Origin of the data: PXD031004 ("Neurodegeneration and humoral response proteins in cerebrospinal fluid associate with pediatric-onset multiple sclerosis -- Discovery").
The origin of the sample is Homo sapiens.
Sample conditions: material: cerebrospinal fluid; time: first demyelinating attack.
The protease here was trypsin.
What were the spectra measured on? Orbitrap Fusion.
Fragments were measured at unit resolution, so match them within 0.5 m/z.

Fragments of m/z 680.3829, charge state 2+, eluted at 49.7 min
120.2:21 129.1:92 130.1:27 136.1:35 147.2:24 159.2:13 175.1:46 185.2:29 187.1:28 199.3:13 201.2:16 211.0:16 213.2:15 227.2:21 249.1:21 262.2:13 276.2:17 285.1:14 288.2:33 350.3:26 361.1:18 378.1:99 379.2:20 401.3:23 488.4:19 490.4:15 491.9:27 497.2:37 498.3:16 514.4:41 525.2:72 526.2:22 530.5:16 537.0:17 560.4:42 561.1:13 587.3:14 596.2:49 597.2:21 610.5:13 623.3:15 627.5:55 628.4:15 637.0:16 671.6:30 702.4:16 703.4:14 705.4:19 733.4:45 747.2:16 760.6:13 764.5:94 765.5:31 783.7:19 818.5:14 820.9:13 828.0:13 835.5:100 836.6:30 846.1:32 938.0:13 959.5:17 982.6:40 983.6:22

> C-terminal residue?
Arginine, symbol R.

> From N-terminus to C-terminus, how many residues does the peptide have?
12 amino acid residues.

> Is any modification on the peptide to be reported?
None.

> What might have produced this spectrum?
EGTIIRLSDVTR (secure, 99%)

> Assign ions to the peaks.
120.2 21 unassigned
129.1 92 unassigned
130.1 27 unassigned
136.1 35 unassigned
147.2 24 unassigned
159.2 13 a2
175.1 46 y1
185.2 29 unassigned
187.1 28 b2
199.3 13 unassigned
201.2 16 unassigned
211.0 16 unassigned
213.2 15 unassigned
227.2 21 unassigned
249.1 21 unassigned
262.2 13 unassigned
276.2 17 y2
285.1 14 unassigned
288.2 33 b3
350.3 26 unassigned
361.1 18 unassigned
378.1 99 unassigned
379.2 20 unassigned
401.3 23 b4
488.4 19 unassigned
490.4 15 y4
491.9 27 unassigned
497.2 37 unassigned
498.3 16 unassigned
514.4 41 b5
525.2 72 unassigned
526.2 22 unassigned
530.5 16 unassigned
537.0 17 y9^2
560.4 42 unassigned
561.1 13 unassigned
587.3 14 unassigned
596.2 49 unassigned
597.2 21 unassigned
610.5 13 unassigned
623.3 15 unassigned
627.5 55 unassigned
628.4 15 unassigned
637.0 16 unassigned
671.6 30 parent-H2O^2
702.4 16 unassigned
703.4 14 unassigned
705.4 19 unassigned
733.4 45 unassigned
747.2 16 unassigned
760.6 13 unassigned
764.5 94 unassigned
765.5 31 unassigned
783.7 19 b7
818.5 14 unassigned
820.9 13 unassigned
828.0 13 unassigned
835.5 100 unassigned
836.6 30 unassigned
846.1 32 unassigned
938.0 13 unassigned
959.5 17 y8
982.6 40 unassigned
983.6 22 unassigned

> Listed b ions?
b2, b3, b4, b5 and b7.

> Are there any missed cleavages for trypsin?
The chain stayed uncut after R6, which makes 1.